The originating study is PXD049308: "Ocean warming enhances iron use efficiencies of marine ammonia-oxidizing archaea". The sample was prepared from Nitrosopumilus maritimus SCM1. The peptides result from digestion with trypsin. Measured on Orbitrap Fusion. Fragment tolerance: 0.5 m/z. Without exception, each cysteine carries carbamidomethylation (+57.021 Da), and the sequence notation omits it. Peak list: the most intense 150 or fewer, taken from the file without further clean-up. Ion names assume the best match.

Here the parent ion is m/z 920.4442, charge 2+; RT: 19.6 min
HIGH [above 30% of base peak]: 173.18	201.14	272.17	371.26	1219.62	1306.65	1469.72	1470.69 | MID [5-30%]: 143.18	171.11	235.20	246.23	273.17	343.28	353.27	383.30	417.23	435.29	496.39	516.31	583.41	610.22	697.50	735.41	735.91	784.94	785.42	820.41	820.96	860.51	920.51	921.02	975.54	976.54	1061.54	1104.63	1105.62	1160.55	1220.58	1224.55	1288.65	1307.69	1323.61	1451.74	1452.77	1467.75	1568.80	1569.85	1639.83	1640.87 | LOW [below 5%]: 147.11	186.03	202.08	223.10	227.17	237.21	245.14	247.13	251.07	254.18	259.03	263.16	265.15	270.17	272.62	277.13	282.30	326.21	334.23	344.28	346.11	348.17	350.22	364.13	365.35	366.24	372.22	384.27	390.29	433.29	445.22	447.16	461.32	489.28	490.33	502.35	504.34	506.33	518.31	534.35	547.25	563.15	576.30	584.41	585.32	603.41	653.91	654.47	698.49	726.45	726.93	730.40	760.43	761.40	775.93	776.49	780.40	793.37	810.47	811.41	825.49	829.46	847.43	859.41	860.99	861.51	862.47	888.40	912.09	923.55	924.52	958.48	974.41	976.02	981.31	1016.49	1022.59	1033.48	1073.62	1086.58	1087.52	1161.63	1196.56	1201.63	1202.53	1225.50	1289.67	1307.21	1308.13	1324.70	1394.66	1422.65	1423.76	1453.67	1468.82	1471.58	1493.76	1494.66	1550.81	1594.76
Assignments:
- 147.11: y1
- 173.18: a2
- 201.14: b2
- 246.23: y2
- 254.18: b3-H2O
- 272.17: b3
- 343.28: a4
- 353.27: b4-H2O
- 371.26: b4
- 372.22: b4 isotope
- 383.30: y3
- 384.27: y3 isotope
- 496.39: y4
- 506.33: a5
- 516.31: b5-H2O
- 534.35: b5
- 583.41: y5
- 584.41: y5 isotope
- 603.41: b6-H2O
- 697.50: y6
- 698.49: y6 isotope
- 735.41: y12++
- 784.94: y13++
- 820.41: y14++
- 847.43: b8-H2O
- 860.51: y7
- 958.48: y8-NH3
- 975.54: y8
- 1086.58: y9-H2O
- 1104.63: y9
- 1105.62: y9 isotope
- 1201.63: y10-H2O
- 1219.62: y10
- 1220.58: y10 isotope
- 1288.65: y11-H2O
- 1306.65: y11
- 1451.74: y12-H2O
- 1469.72: y12
- 1470.69: y12 isotope
- 1550.81: y13-H2O
- 1568.80: y13
- 1569.85: y13 isotope
- 1594.76: b14
- 1639.83: y14
- 1640.87: y14 isotope
Potential peptides:
- TVAVYSDEDYNSLHVK - 99%
Calculated monoisotopic mass: 1838.8687 Da; Error: +2.8 ppm; Cleavages seen: 14 of 15; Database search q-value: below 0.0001; Source protein: Carbamoyl-phosphate synthase L chain ATP-binding (Nmar_0273, A9A341); Taxon: Nitrosopumilus maritimus; Residues whose order the peaks leave open: T1-V2